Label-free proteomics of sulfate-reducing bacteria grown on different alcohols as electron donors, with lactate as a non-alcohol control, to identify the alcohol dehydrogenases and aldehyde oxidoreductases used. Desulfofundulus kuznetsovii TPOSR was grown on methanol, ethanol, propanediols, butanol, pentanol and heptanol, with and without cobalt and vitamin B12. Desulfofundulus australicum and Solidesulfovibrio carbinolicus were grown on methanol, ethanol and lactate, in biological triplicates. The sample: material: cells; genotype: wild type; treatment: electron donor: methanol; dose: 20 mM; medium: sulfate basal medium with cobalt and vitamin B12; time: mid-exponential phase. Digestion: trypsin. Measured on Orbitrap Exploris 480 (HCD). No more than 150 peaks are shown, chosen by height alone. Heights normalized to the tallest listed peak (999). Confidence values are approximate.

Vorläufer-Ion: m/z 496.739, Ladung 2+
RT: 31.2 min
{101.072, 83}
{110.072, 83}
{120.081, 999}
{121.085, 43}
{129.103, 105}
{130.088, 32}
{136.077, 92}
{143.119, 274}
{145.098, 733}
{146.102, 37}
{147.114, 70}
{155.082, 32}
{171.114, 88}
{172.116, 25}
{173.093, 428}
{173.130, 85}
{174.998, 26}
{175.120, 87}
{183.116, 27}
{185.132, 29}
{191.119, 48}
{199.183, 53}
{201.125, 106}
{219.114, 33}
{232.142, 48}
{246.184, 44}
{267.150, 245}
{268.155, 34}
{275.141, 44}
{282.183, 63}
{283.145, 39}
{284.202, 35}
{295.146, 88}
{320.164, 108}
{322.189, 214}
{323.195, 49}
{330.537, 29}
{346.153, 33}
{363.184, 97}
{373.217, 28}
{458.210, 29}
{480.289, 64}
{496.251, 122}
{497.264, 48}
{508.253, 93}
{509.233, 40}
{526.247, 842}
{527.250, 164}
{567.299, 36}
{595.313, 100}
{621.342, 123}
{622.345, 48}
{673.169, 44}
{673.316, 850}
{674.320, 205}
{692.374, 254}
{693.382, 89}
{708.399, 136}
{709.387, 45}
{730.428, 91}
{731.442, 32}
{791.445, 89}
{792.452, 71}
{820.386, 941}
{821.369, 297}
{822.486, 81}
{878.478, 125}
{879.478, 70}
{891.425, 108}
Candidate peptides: {"TAFFYMGR": "high, 99%"}
Chemical formula: C47H65N11O11S | Calculated monoisotopic mass: 991.4586 Da | Matched intensity: 63% | Cleavages seen: 7 of 7 | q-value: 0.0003 | Protein match: Phosphate ABC transporter ATP-binding protein (C3Y92_19100, A0A4V0YRB6) | Location: 218-225 | Precursor neutral mass: 991.463 Da
Fragment annotation:
- imm. F, 120.081
- y6, 820.386
- y5, 673.316
- y4, 526.247
- a2, 145.098
- b2, 173.093
- internal-FF-CO, 267.150
- y5 M+1, 674.320
- y4 M+1, 527.250
- y7, 891.425
- b3, 320.164
- y3, 363.184
- imm. Y, 136.077
- internal-FF, 295.146
- y1, 175.120
- y2, 232.142
- internal-AF-CO, 191.119
- imm. F M+1, 121.085
- a2 M+1, 146.102
- internal-FF-CO M+1, 268.155
- y3-NH3, 346.153
- internal-AF, 219.114
- b2-H2O, 155.082
- internal-FFY, 458.210
Likely interfering peptide: LSVALADFR/2 at m/z 496.28, with b2 201.125, y2 322.189, y4 508.253, y5 621.342, y6 692.374, y7 791.445, y8 878.478